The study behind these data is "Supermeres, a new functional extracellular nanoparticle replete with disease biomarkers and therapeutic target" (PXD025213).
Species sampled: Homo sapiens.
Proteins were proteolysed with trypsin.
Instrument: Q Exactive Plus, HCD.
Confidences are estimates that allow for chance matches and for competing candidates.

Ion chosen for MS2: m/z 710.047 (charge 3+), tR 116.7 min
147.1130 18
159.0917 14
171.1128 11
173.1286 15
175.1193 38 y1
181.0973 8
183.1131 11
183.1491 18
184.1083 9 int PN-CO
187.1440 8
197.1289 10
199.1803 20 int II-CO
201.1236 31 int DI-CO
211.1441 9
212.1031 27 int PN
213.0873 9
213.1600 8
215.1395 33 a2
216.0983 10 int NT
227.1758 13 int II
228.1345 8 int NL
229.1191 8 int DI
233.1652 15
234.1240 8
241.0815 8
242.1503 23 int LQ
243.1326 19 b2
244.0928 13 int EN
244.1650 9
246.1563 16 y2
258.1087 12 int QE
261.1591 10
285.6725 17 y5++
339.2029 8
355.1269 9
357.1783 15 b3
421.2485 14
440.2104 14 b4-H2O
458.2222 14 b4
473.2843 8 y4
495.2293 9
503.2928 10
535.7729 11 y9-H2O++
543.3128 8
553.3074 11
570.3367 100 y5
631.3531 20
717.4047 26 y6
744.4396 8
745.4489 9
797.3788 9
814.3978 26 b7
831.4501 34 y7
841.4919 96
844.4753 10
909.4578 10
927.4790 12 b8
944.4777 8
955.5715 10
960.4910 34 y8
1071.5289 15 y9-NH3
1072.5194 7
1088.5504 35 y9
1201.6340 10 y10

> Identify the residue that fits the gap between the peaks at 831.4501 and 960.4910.
A difference of 129.0409 is observed; it matches glutamate (E), residue mass 129.0426.

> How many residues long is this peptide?
Residue count: 18.

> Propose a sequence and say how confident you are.
LENTLQDIIQENFPNLAR
Reliability: 99%

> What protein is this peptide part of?
LINE-1 retrotransposable element ORF1 protein (L1RE1, Q9UN81), residues 174 to 191.

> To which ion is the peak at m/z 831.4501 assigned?
What appears at m/z 831.4501 is y7, namely the last 7 residues (NFPNLAR), charge 1+.

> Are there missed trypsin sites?
No site was missed.

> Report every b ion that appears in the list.
b2, b3, b4, b7 and b8.